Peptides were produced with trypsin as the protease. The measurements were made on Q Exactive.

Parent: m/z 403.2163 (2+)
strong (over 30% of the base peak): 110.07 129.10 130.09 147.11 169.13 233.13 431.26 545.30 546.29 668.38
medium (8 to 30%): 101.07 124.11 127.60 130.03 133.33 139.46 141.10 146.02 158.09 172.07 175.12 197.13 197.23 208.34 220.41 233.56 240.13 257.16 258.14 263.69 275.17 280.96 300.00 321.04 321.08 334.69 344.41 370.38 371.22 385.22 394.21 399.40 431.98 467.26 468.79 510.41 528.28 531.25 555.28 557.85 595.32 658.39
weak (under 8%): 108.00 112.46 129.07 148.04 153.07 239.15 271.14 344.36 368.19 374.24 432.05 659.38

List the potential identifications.
* M(ox)LNGVQK 99%

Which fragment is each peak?
imm(Q) = 101.07 | y1-H2O = 129.10 | y1-NH3 = 130.09 | y1 = 147.11 | b2-CH4SO = 197.13 | a2 = 233.13 | y2-H2O = 257.16 | y2-NH3 = 258.14 | int NGV = 271.14 | y2 = 275.17 | b4-CH4SO = 368.19 | p-CH4SO++ = 371.22 | y3 = 374.24 | p-H2O++ = 394.21 | y4 = 431.26 | b5-CH4SO = 467.26 | y5-NH3 = 528.28 | y5 = 545.30 | b6-CH4SO = 595.32 | y6 = 658.39

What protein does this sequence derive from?
Glycerol-3-phosphate acyltransferase (plsB, P58130, Escherichia coli), residues 146 to 152.

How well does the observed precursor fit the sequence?
The deviation from the calculated m/z of 403.2155 is +2.1 ppm.

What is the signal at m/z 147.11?
m/z 147.11 is labelled y1, which refers to the last residue (K), charge 1+.

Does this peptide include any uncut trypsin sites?
The peptide contains none.